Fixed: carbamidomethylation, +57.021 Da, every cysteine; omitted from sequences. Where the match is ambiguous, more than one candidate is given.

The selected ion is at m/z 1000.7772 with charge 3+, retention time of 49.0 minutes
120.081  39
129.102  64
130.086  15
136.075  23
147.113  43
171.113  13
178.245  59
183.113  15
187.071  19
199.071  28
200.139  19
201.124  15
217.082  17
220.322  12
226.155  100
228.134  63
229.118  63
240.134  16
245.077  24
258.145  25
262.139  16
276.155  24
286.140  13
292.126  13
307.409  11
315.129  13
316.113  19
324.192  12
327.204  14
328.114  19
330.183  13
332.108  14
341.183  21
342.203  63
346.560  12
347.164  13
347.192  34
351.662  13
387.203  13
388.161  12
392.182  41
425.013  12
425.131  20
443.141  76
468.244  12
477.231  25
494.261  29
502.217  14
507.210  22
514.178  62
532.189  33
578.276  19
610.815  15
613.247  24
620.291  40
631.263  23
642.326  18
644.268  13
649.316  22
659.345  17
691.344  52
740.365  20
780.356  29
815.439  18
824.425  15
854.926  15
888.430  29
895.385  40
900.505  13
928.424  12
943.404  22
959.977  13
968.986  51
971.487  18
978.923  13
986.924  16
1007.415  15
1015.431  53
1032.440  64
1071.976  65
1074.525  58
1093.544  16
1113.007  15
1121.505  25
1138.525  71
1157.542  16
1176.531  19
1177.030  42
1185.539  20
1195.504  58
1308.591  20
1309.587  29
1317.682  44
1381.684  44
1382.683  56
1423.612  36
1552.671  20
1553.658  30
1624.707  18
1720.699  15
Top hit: ESEDAVQVIGSFN(+0.98)AEDIYHDMATNTDK, probability 85%; else something else, probability 15%
Mods: deamidation on N13 | Chemical formula: C126H190N32O51S | Monoisotopic mass: 2999.2978 Da | Error: +4.0 ppm | Share of listed intensity explained: 46% | Cleavages seen: 20 of 26 | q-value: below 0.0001 | Order not fixed by the main ion series: E1-S2, E3-A5, F12-A14, N24-T25
Fragment matches: 120.081 (imm F); 129.102 (y1-H2O); 130.086 (y1-NH3); 136.075 (imm Y); 147.113 (y1); 199.071 (b2-H2O); 217.082 (b2); 240.134 (IGS-H2O internal); 258.145 (IGS internal); 262.139 (y2); 286.140 (DAV internal); 316.113 (EDA internal); 327.204 (VQV internal); 328.114 (b3-H2O); 332.108 (SED internal); 392.182 (DIY internal); 443.141 (b4-H2O); 477.231 (y4); 514.178 (b5-H2O); 532.189 (b5); 578.276 (y5); 613.247 (b6-H2O); 631.263 (b6); 649.316 (y6); 780.356 (y7); 895.385 (y8); 943.404 (y16++); 971.487 (b9); 986.924 (y17++); 1015.431 (y18++); 1032.440 (y9); 1071.976 (y19++); 1113.007 (y20-NH3++); 1121.505 (y20++); 1176.531 (y21-H2O++); 1177.030 (y21-NH3++); 1185.539 (y21++); 1195.504 (y10); 1308.591 (y11); 1309.587 (y11 M+1); 1423.612 (y12); 1552.671 (y13); 1720.699 (y15-H2O)

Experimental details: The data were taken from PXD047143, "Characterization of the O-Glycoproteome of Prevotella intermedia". The biological source of the sample is Prevotella intermedia ATCC 25611 = DSM 20706. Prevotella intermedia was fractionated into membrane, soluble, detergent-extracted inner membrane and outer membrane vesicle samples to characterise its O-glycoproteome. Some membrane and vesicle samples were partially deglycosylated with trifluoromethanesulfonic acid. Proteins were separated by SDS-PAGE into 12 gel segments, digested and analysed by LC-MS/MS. Sample details: strain: ATCC 25611. The digestion used trypsin. Measurements were performed with Orbitrap Fusion Lumos as the instrument.